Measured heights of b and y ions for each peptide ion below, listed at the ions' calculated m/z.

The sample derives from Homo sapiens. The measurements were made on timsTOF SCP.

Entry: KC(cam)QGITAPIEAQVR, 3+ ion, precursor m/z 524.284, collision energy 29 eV
344.676 47 b6(2+)
402.246 24 y3
406.735 62 y7(2+)
417.191 21 b3
473.283 35 y4
474.213 43 b4
485.263 20 b9(2+)
587.297 15 b5
602.326 100 y5
688.345 49 b6
715.410 27 y6
759.382 47 b7
812.462 52 y7
883.500 11 y8
969.519 13 b9
984.547 24 y9
1169.598 10 b11

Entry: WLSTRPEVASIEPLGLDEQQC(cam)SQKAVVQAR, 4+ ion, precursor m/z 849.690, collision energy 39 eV
246.156 51 y2
300.171 44 b2
374.215 35 y3
387.203 39 b3
473.283 58 y4
485.261 27 b8(2+)
520.780 51 b9(2+)
564.296 19 b10(2+)
572.352 32 y5
573.806 36 y10(2+)
620.838 21 b11(2+)
637.835 34 y11(2+)
643.389 14 y6
644.352 14 b5
685.359 100 b12(2+)
701.865 51 y12(2+)
733.886 42 b13(2+)
741.404 52 b6
766.386 29 y13(2+)
771.484 18 y7
823.899 54 y14(2+)
870.447 14 b7
880.441 34 y15(2+)
899.542 37 y8
908.952 66 y16(2+)
969.515 30 b8
986.574 34 y9
1014.021 47 y18(2+)
1040.552 34 b9
1127.584 74 b10
1214.118 40 y22(2+)
1240.668 23 b11

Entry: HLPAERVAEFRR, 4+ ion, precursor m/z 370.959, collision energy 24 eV
352.696 86 b6(2+)
389.222 77 y6(2+)
437.748 89 b8(2+)
567.312 58 y9(2+)
607.331 45 y4
615.839 100 y10(2+)
678.368 11 y5
1003.532 63 b9

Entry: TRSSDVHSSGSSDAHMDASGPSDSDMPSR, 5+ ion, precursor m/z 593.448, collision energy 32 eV
359.204 68 y3
392.191 100 b7(2+)
432.220 16 b4
435.707 15 b8(2+)
479.223 61 b9(2+)
490.244 52 y4
496.211 77 y9(2+)
547.247 56 b5
605.271 44 y5
646.315 38 b6
652.279 33 b13(2+)
692.303 39 y6
756.327 37 b15(2+)
783.374 26 b7
807.330 6 y7
894.362 30 y8

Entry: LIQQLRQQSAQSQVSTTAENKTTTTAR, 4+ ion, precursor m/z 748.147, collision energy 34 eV
347.204 52 y3
355.234 36 b3
376.742 65 b6(2+)
440.772 76 b7(2+)
448.251 96 y4
483.293 38 b4
504.801 73 b8(2+)
546.786 74 y10(2+)
549.299 19 y5
596.377 46 b5
597.310 100 y11(2+)
647.833 45 y12(2+)
647.865 76 b11(2+)
650.347 49 y6
691.350 37 y13(2+)
691.381 56 b12(2+)
740.884 38 y14(2+)
752.478 53 b6
778.442 27 y7
804.913 18 y15(2+)
848.429 19 y16(2+)
880.536 36 b7
892.485 27 y8
912.458 63 y17(2+)
947.977 69 y18(2+)
991.493 49 y19(2+)
1008.595 28 b8
1092.564 45 y10
1166.664 39 b10
1381.755 26 b12

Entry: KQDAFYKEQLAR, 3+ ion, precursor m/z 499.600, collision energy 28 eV
246.156 38 y2
257.161 44 b2
359.240 44 y3
372.188 36 b3
372.722 82 y6(2+)
443.225 50 b4
454.253 26 y7(2+)
487.299 72 y4
505.751 72 b8(2+)
527.788 79 y8(2+)
563.306 69 y9(2+)
569.780 68 b9(2+)
590.293 59 b5
616.341 95 y5
620.820 100 y10(2+)
626.322 71 b10(2+)
684.849 67 y11(2+)
744.436 44 y6
753.357 52 b6
881.452 16 b7
907.500 69 y7
1010.494 32 b8
1054.568 9 y8